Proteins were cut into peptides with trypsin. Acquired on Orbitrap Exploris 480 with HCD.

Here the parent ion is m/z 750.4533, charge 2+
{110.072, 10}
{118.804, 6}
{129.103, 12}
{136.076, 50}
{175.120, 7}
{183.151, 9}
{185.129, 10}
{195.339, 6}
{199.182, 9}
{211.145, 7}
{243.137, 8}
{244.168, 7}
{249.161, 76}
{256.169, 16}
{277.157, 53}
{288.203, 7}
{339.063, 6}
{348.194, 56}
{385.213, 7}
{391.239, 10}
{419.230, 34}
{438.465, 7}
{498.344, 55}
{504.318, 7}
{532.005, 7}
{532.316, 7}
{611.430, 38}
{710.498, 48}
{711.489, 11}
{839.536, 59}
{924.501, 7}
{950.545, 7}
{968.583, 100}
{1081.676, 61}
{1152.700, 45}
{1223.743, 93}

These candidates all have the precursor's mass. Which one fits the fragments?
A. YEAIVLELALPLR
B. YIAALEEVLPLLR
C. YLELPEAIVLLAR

B, which is YIAALEEVLPLLR.

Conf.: 99%
Assigned peaks: 136.076 immonium Y, 175.120 y1, 183.151 LP-CO internal, 185.129 IA internal, 211.145 LP internal, 243.137 LE internal, 249.161 a2, 256.169 IAA internal, 277.157 b2, 288.203 y2, 348.194 b3, 385.213 AALE internal, 391.239 a4, 419.230 b4, 498.344 y4, 504.318 a5, 532.316 b5, 611.430 y5, 710.498 y6, 839.536 y7, 968.583 y8, 1081.676 y9, 1152.700 y10, 1223.743 y11